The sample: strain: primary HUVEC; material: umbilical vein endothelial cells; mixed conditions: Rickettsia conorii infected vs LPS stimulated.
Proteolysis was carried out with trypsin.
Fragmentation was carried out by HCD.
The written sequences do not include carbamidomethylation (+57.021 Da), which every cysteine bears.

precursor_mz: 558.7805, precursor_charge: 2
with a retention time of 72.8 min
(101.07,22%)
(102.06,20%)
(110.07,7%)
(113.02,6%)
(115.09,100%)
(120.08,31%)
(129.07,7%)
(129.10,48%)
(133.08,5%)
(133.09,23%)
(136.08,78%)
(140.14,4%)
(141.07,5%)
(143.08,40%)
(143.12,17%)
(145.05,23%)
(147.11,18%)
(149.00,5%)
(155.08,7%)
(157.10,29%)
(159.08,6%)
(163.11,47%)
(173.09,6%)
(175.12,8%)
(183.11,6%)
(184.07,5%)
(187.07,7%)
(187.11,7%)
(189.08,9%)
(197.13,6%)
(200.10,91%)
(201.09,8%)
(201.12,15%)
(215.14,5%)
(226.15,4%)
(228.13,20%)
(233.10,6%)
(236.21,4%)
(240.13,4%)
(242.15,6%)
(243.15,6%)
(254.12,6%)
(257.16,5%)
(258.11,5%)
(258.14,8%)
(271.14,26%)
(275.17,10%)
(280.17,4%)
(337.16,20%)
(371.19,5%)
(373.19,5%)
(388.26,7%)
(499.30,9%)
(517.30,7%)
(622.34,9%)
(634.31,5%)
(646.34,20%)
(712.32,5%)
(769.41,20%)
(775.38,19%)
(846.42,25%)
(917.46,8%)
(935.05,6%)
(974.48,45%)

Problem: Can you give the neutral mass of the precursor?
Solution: The expression (m/z − 1.00728) × 2 evaluates to 1115.546 Da.

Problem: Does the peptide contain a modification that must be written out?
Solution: Yes. To report: carbamylation on the N-terminus.

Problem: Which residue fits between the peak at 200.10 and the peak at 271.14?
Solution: Observed 71.04, residue mass 71.04, matched to alanine (A).

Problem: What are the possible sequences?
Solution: [Carbamyl]-VGAAEEELQK
ID confidence: very high
Runners-up: -

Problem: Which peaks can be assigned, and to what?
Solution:
101.07  imm(Q)
102.06  imm(E)
115.09  a1
129.07  internal GA
129.10  y1-H2O
143.08  b1
147.11  y1
173.09  internal AE-CO
200.10  b2
201.09  internal AE
242.15  internal LQ
243.15  a3
257.16  y2-H2O
258.14  y2-NH3
271.14  b3
275.17  y2
371.19  internal ELQ
388.26  y3
499.30  y4-H2O
517.30  y4
646.34  y5
775.38  y6
846.42  y7
917.46  y8
974.48  y9

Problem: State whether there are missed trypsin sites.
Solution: Count: 0.

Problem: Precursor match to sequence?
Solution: With a calculated m/z of 558.7802, the error comes to +0.5 ppm.

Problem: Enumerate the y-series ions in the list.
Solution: y1, y2, y3, y4, y5, y6, y7, y8 and y9.

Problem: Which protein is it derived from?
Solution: Ribosome-binding protein 1 (RRBP1, Q9P2E9), residues 1160 to 1169.